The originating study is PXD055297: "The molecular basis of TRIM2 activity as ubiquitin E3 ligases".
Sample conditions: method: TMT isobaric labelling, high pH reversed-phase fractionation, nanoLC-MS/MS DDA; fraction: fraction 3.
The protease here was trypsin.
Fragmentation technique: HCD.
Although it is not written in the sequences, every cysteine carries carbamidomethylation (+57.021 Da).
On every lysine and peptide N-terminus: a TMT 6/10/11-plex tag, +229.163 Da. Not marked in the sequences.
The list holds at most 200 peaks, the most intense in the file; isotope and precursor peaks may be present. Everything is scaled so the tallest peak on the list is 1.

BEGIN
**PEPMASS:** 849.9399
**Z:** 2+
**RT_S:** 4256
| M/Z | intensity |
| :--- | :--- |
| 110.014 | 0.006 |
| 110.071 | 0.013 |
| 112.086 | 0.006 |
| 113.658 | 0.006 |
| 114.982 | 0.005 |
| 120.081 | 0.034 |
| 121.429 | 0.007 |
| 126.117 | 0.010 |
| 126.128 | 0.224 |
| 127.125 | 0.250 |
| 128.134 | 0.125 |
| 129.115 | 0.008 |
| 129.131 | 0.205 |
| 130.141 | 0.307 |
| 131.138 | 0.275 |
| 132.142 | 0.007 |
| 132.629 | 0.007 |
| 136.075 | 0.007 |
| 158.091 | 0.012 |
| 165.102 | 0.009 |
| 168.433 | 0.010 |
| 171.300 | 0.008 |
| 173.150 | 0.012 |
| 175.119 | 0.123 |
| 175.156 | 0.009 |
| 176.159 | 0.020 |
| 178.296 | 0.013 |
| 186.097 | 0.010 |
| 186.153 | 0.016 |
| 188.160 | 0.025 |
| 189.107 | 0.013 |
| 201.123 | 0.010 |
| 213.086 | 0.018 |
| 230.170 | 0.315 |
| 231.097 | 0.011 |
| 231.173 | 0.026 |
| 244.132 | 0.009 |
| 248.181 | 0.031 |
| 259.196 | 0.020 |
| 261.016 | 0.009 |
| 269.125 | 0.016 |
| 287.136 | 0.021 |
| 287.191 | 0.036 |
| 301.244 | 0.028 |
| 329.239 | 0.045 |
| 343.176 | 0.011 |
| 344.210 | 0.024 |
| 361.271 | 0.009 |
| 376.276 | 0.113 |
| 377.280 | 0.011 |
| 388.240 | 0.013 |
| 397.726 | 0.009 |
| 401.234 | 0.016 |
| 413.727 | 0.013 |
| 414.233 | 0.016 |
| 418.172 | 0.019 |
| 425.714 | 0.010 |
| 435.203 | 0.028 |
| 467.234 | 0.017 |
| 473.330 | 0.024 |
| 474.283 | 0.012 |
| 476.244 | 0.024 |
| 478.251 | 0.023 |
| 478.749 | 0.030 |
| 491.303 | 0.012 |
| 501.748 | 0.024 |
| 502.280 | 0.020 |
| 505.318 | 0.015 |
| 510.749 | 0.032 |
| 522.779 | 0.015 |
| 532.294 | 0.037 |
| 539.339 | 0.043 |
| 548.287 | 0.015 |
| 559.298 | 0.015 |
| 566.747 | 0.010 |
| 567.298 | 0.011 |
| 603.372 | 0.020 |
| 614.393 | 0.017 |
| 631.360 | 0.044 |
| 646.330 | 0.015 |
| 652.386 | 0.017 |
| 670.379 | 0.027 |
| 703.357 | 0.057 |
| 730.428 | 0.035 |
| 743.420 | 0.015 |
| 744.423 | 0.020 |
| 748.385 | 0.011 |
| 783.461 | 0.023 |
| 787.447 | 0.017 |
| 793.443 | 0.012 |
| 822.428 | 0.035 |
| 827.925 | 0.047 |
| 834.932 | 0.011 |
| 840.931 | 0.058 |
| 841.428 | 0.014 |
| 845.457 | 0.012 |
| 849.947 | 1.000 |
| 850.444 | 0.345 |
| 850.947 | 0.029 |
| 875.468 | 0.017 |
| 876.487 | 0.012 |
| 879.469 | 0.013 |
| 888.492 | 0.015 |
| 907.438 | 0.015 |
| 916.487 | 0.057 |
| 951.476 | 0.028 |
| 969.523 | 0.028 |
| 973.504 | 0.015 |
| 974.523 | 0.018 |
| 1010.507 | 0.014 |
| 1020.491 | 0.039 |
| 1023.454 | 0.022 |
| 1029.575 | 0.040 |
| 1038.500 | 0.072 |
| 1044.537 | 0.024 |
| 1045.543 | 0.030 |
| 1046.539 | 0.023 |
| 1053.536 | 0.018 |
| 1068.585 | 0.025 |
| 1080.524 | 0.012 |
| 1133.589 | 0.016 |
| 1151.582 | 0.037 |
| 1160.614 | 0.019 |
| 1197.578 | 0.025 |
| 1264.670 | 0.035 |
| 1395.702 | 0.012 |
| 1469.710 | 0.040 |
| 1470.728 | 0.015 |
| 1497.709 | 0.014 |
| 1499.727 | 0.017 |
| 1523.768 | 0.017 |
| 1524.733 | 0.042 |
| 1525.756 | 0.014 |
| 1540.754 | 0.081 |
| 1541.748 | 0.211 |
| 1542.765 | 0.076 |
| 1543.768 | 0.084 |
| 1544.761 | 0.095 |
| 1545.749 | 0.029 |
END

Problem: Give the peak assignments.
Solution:
175.119	y1
435.203	y3
548.287	y4
748.385	y6
1053.536	y9
1197.578	y11
287.191	b1
344.210	b2
401.234	b3
502.280	b4
559.298	b5
646.330	b6
703.357	b7
951.476	b9
1038.500	b10
1151.582	b11
1264.670	b12
1395.702	b13
1524.733	b14
158.091	y1-NH3
287.136	y2-NH3
418.172	y3-NH3
1020.491	b10-H2O
1133.589	b11-H2O
259.196	a1
474.283	a4
1010.507	a10
840.931	parent-H2O^2
112.086	immonium R-NH3
120.081	immonium F
129.115	immonium R
230.170	whole tag
126.117	reporter ion
126.128	reporter ion
127.125	reporter ion
128.134	reporter ion
129.131	reporter ion
130.141	reporter ion
131.138	reporter ion
132.142	reporter ion M+1
231.173	whole tag M+1
841.428	parent-H2O^2 M+1

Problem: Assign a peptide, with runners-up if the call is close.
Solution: GGGTGSGFTSLLMER
Estimated confidence: 99%
Alternatives: none close

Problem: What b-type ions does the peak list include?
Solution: b1, b2, b3, b4, b5, b6, b7, b9, b10, b11, b12, b13 and b14.

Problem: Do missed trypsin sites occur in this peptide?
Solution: Zero.